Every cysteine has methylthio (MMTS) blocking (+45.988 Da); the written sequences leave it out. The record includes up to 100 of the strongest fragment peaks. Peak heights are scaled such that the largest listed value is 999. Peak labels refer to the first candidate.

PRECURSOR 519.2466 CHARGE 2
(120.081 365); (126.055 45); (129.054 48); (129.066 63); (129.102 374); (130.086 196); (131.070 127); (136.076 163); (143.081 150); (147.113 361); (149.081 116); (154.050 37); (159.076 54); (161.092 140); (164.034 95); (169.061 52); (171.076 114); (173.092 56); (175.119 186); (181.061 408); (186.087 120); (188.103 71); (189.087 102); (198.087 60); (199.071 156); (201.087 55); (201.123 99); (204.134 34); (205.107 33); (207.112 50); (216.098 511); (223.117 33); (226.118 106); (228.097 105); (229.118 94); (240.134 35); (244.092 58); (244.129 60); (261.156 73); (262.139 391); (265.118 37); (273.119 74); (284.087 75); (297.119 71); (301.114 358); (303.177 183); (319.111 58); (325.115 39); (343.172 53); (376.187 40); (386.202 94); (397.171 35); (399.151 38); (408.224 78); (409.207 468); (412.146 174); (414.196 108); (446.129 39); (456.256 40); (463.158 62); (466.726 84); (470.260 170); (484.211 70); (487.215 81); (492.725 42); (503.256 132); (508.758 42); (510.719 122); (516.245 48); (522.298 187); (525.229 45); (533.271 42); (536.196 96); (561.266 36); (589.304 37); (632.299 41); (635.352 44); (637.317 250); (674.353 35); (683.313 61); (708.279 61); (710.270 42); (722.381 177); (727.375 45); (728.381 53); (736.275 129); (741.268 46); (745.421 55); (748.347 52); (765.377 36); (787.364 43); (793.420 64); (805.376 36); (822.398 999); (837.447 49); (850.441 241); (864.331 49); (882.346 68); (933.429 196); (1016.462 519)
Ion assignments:
147.113  y1 +K
262.139  y2 +D
409.207  y3 +F
637.317  y5 +DL
765.377  y6 +Q
822.398  y7 +G
216.098  b2 +SQ
273.119  b3 +G
129.102  y1-H2O
130.086  y1-NH3
244.129  y2-H2O
748.347  y6-NH3
805.376  y7-NH3
933.429  y8-NH3
466.726  y8-H2O^2
198.087  b2-H2O
199.071  b2-NH3
188.103  a2
301.114  int. GQD
376.187  int. DLF
414.196  int. GQDL
120.081  Imm-F
Call: SQGQDLFDK (confident)
Modified residues: none
Backbone bonds with an ion: 6 of 8
Protein match: DNA topoisomerase I (AXG93_1247s1150, A0A176WPS1)
Position in protein: 814-822
Protein's organism: Marchantia polymorpha
Measured neutral mass: 1036.479 Da

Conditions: Sample source (organism): Marchantia polymorpha. Proteins were proteolysed with trypsin. The instrument in this experiment was Orbitrap Exploris 480; ions were fragmented by HCD.